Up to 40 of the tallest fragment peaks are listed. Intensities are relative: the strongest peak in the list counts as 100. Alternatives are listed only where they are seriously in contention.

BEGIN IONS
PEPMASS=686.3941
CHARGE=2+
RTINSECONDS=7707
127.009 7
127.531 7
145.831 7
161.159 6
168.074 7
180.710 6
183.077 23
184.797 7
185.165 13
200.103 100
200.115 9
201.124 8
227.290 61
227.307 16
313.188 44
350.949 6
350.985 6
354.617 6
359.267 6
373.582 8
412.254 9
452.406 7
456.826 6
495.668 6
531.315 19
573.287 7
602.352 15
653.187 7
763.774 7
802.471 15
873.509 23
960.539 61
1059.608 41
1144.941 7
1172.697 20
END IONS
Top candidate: AQIVSASIAGDIVK
Confidence: 99%
Other possibilities: nothing close
Calculated mass: 1370.7769 Da
Mass error: -2.4 ppm
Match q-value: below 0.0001
Neutral mass: 1370.774 Da
Ion assignments: 359.267 [y3]; 531.315 [y5]; 602.352 [y6]; 802.471 [y8]; 873.509 [y9]; 960.539 [y10]; 1059.608 [y11]; 1172.697 [y12]; 200.103 [b2]; 313.188 [b3]; 412.254 [b4]; 183.077 [b2-NH3]; 201.124 [int(SI)]

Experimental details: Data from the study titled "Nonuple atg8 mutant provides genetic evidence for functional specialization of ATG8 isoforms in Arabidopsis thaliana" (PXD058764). In terms of species, the sample is from Arabidopsis thaliana. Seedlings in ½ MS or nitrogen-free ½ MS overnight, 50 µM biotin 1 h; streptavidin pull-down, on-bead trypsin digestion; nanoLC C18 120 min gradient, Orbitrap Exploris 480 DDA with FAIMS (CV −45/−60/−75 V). Sample details: strain: Col-0; material: seedlings, 7-day-old; extract: streptavidin pull-down of biotinylated proteins, on-bead trypsin digest. The proteins underwent trypsin digestion. Recorded with HCD fragmentation (instrument: Orbitrap Exploris 480).